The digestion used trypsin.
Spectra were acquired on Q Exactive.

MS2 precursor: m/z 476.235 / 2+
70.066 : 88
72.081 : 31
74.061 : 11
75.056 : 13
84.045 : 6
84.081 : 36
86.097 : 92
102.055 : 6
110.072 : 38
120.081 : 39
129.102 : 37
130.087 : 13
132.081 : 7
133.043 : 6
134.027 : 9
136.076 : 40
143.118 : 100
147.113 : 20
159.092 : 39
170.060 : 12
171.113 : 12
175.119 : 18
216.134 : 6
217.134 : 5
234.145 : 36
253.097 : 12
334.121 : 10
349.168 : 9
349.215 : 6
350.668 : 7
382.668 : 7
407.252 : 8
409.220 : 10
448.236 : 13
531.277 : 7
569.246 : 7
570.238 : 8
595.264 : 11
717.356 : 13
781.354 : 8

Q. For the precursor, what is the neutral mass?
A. Computed: 950.455 Da. Method: (m/z − 1.00728) × 2.

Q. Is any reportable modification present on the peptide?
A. Yes (oxidation on M4).

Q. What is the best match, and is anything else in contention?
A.
#1 GIWM[Oxidation]VDSK, 99%

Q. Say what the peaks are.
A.
y1	147.113
y2	234.145
y3	349.168
y4	448.236
y6	781.354
b2	171.113
y1-H2O	129.102
y1-NH3	130.087
y2-H2O	216.134
y5-CH4SO	531.277
y6-CH4SO	717.356
y6-NH3++	382.668
a2	143.118
WM[Oxidation] internal	334.121
immonium V	72.081
immonium K-NH3	84.081
immonium L/I	86.097
immonium W	159.092

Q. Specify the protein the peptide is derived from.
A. Malic enzyme (M514_03287, A0A085NL52), residues 359 to 366 (shared; other genes: 1).

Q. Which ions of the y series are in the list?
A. y1, y2, y3, y4 and y6.

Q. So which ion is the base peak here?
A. Identity of m/z 143.118: a2 - the first 2 residues (GI), charge 1+, minus CO.

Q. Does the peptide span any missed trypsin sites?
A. No missed cleavages.